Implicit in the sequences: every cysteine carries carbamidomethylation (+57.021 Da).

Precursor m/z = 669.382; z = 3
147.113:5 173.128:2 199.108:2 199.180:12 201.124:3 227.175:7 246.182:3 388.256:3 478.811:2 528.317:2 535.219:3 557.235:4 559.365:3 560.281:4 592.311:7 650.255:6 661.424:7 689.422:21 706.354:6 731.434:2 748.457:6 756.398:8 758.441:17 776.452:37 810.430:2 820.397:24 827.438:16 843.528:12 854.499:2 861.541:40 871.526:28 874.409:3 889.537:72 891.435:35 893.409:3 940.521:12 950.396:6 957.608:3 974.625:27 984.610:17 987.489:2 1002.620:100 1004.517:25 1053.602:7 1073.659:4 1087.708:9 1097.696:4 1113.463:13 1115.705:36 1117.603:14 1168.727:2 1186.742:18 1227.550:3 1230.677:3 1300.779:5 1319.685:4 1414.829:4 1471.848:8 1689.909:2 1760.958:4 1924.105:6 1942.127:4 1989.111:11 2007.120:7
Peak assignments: 147.113 is y_1; 246.182 is y_2; 388.256 is y_4; 592.311 is y_6; 706.354 is y_7; 820.397 is y_8; 891.435 is y_9; 1004.517 is y_10; 1117.603 is y_11; 1230.677 is y_12; 689.422 is b_6; 776.452 is b_7; 889.537 is b_8; 1002.620 is b_9; 1115.705 is b_10; 1186.742 is b_11; 1300.779 is b_12; 1414.829 is b_13; 1471.848 is b_14; 1689.909 is b_16; 1760.958 is b_17; 528.317 is y_6-CH4SO; 756.398 is y_8-CH4SO; 827.438 is y_9-CH4SO; 874.409 is y_9-NH3; 940.521 is y_10-CH4SO; 987.489 is y_10-NH3; 1053.602 is y_11-CH4SO; 758.441 is b_7-H2O; 871.526 is b_8-H2O; 984.610 is b_9-H2O; 1097.696 is b_10-H2O; 1168.727 is b_11-H2O; 661.424 is a_6; 748.457 is a_7; 861.541 is a_8; 974.625 is a_9; 1087.708 is a_10; 173.128 is internal-SI-CO; 199.180 is internal-IL-CO; 201.124 is internal-SI; 227.175 is internal-IL
Top candidate: GKRPIHSILIANNGM[+15.9949]AAVK - near certain
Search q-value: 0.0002 | Precursor neutral mass: 2005.124 Da | Residues the ladder does not order: G1-H6

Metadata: Organism of origin: Arabidopsis thaliana. Proximity labeling (TurboID) was used to identify proteins near the glutaredoxin-like protein ROXY9/CEPD in Arabidopsis roots, to understand how CEPDs activate nitrogen starvation response genes through TGA1/TGA4 transcription factors. Roots from UBQ10:HA2-TurboID-ROXY9 lines (cepd quadruple mutant background) and a UBQ10:HA2-TurboID control line, grown under full-nutrition or full-to-low nitrogen transfer regimes, were biotin-labeled in 4 independent experiments. Sample conditions: strain: Col-0; material: root; treatment: biotin 150 µM, 1 h; extract: streptavidin pull-down of biotinylated proteins. The protease here was trypsin. Spectrometer: Q Exactive HF. Multiply charged fragments may be listed at their singly charged m/z, since the data were charge-deconvoluted.